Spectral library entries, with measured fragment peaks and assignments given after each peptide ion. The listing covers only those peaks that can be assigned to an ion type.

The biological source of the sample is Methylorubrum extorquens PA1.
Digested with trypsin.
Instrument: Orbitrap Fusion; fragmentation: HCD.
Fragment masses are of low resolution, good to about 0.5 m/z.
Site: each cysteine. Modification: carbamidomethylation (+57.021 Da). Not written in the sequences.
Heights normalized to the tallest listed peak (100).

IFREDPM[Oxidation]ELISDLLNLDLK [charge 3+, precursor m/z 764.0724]
'130.2','6' = y1-NH3
'147.1','7' = y1
'260.3','11' = y2
'375.3','16' = y3
'453.2','19' = b7^2
'517.9','100' = b8^2
'574.4','56' = b9^2
'602.5','21' = y5
'661.6','34' = b5
'662.4','6' = b5 isotope
'715.6','21' = y6
'716.6','8' = y6 isotope
'828.6','10' = y7
'905.7','4' = b7
'1030.8','22' = y9
'1031.8','15' = y9 isotope
'1034.5','18' = b8
'1035.5','9' = b8 isotope
'1143.8','7' = y10
'1147.6','5' = b9
Chance of being right: 0.99

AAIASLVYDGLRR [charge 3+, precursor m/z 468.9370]
'115.1','18' = a2
'136.1','22' = immonium Y
'143.1','19' = b2
'157.1','11' = y1-H2O
'175.1','14' = y1
'251.2','21' = y4^2
'390.3','6' = y6^2
'439.9','29' = y7^2
'501.4','22' = y4
'531.0','12' = y9-H2O^2
'540.1','100' = y9^2
'566.5','19' = y10-H2O^2
'575.3','65' = y10^2
'632.2','61' = y11^2
Chance of being right: 0.99

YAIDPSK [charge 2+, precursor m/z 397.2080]
'129.2','76' = y1-H2O
'147.1','67' = y1
'207.1','83' = a2
'216.1','8' = y2-H2O
'234.2','19' = y2
'235.1','37' = b2
'313.3','24' = y3-H2O
'331.2','100' = y3
'388.5','15' = p-H2O^2
'446.2','17' = y4
'559.4','17' = y5
'630.5','20' = y6
Chance of being right: 0.99

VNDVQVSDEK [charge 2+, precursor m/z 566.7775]
'186.2','9' = a2
'197.1','23' = b2-NH3
'214.2','33' = b2
'258.2','14' = y2-H2O
'276.2','31' = y2
'329.2','100' = b3
'391.3','10' = y3
'400.4','25' = a4
'411.3','9' = b4-NH3
'428.3','12' = b4
'478.3','48' = y4
'479.2','6' = y4 isotope
'539.4','8' = b5-NH3
'556.4','10' = b5
'577.4','60' = y5
'705.5','72' = y6
'706.5','13' = y6 isotope
'804.7','35' = y7
'805.6','7' = y7 isotope
'919.5','71' = y8
'920.4','9' = y8 isotope
'1033.6','35' = y9
'1034.7','9' = y9 isotope
Chance of being right: 0.99

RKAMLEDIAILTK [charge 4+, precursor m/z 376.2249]
'129.1','58' = a1 or y1-H2O
'143.1','72' = b2^2
'147.1','51' = y1
'244.0','21' = b6^3 or b4^2
'248.2','66' = y2
'300.8','23' = b5^2
'330.0','24' = y6^2
'361.3','73' = y3
'365.4','41' = b6^2
'422.8','100' = b7^2
'456.4','24' = y4-H2O
'474.5','32' = y4
'545.5','19' = y5
'844.5','22' = b7
Chance of being right: 0.99